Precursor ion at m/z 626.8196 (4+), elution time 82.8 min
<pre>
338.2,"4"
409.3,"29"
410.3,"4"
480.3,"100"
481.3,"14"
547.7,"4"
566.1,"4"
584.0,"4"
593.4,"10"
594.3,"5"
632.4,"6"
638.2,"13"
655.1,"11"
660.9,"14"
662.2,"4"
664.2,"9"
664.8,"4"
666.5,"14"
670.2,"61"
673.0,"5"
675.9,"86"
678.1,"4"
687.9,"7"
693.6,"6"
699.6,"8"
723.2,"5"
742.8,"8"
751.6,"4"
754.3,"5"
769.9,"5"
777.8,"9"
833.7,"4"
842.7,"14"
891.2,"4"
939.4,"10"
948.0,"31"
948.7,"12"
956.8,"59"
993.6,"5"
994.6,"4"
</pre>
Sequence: QKLQDETNQRLEAENNLAAYR (0.90)
Mods: none | Monoisotopic mass: 2503.2415 Da | Precursor mass error: +3.1 ppm | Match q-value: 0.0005 | Source protein: Glial fibrillary acidic protein (GFAP, Q28115) | Protein's organism: Bos taurus | Order taken from the database: Q1-R10, A13-E14, Y20-R21
Peak identities:
| m/z | ion |
|---|---|
| 338.2 | y2 |
| 409.3 | y3 |
| 480.3 | y4 |
| 593.4 | y5 |
| 632.4 | y11^2 |
| 678.1 | b11^2 |
| 742.8 | b12^2 |
| 842.7 | b14^2 |
| 956.8 | b16^2 |
| 638.2 | b16^3 |
| 675.9 | b17^3 |
| 777.8 | b20^3 or b13^2 |
| 410.3 | y3 M+1 |
| 481.3 | y4 M+1 |

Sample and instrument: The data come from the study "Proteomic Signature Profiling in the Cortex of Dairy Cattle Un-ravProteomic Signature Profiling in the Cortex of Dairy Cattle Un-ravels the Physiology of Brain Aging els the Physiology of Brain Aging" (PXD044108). The sample was prepared from Bos taurus. The sample: material: brain cortex; health: healthy; treatment: aged (16-24 years). The digestion used trypsin. Tandem mass spectra were obtained on LTQ Orbitrap by means of CID fragmentation. Low-resolution MS/MS; allow 0.5 m/z on fragment masses.